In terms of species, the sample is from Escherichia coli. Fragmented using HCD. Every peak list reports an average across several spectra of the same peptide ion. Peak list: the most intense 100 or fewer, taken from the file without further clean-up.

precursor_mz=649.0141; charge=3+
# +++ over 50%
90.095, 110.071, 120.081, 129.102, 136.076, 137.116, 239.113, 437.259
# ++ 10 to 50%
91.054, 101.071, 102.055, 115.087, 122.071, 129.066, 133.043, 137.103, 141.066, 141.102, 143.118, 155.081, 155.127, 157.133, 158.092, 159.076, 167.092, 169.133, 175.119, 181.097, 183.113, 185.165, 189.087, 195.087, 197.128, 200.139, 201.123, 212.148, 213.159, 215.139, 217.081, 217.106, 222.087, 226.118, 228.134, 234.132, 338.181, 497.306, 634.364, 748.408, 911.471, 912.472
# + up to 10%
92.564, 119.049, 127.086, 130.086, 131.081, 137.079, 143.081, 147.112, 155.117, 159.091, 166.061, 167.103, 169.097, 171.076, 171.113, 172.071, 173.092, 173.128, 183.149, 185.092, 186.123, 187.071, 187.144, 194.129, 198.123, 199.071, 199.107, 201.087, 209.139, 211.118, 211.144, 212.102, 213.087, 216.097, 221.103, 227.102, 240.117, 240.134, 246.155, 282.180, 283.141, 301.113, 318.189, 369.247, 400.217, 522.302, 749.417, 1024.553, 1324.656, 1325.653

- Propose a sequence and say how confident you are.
  #1 THVLAVNGEIYNHQALR[Label:13C(6)15N(4)] [99%]

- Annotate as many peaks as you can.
  imm. Q = 101.071; imm. E = 102.055; imm. H = 110.071; imm. Y = 136.076; imm. Y M+1 = 137.079; a2 = 211.118; b2-H2O = 221.103; b2 = 239.113; b2 M+1 = 240.117; int(NGE) = 301.113; b3 = 338.181; y3 = 369.247; y4 = 497.306; b5 = 522.302; y5 = 634.364; y6 = 748.408; y6 M+1 = 749.417; y7 = 911.471; y7 M+1 = 912.472; y8 = 1024.553; y11 = 1324.656; y11 M+1 = 1325.653

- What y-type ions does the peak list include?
  y3, y4, y5, y6, y7, y8 and y11.

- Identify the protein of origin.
  Asparagine synthetase B [glutamine-hydrolyzing] (asnB, P22106), residues 69 to 85.

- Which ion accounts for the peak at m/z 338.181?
  Assignment for m/z 338.181: b3, i.e. the first 3 residues (THV), charge 1+.